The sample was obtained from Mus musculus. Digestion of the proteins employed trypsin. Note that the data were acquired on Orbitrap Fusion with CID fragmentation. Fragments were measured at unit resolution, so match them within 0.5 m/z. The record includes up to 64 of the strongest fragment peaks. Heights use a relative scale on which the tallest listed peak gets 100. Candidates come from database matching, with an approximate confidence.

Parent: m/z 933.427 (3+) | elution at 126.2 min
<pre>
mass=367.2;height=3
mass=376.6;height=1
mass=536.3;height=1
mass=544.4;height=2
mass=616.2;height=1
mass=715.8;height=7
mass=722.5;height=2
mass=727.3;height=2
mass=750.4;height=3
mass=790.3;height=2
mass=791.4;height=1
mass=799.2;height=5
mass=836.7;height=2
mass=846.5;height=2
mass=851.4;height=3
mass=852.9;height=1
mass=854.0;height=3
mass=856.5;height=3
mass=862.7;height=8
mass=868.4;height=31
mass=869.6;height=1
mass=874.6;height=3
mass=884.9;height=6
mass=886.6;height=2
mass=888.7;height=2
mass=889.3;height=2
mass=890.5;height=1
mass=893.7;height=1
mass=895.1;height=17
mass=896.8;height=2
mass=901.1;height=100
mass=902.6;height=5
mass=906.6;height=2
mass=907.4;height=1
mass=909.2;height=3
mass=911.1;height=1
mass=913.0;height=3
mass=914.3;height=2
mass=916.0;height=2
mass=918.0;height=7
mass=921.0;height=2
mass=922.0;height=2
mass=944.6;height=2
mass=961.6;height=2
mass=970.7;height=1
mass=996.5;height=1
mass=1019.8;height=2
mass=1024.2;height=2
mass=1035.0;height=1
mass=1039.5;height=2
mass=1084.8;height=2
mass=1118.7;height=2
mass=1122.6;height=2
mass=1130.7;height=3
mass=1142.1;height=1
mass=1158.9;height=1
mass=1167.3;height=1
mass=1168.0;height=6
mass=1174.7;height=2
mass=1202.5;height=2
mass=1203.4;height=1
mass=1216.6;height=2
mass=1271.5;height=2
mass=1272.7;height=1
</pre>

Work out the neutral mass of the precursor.
2797.259 Da, the result of (m/z minus 1.00728) times 3.

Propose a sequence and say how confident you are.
{"(tmt)-HPS(ph)IETLDS(ph)PTGSHVEWC(cam)K(tmt)": "85%", "(tmt)-HPSIET(ph)LDS(ph)PTGSHVEWC(cam)K(tmt)": "10%"}
The peaks do not settle the modification site.

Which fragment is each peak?
y4 (851.4), y11++ (799.2), y13++ (913.0), y18++ (1216.6), b1 (367.2), y14-H3PO4++ (914.3), b9-H3PO4 (1271.5), precursor-H3PO4+++ (901.1)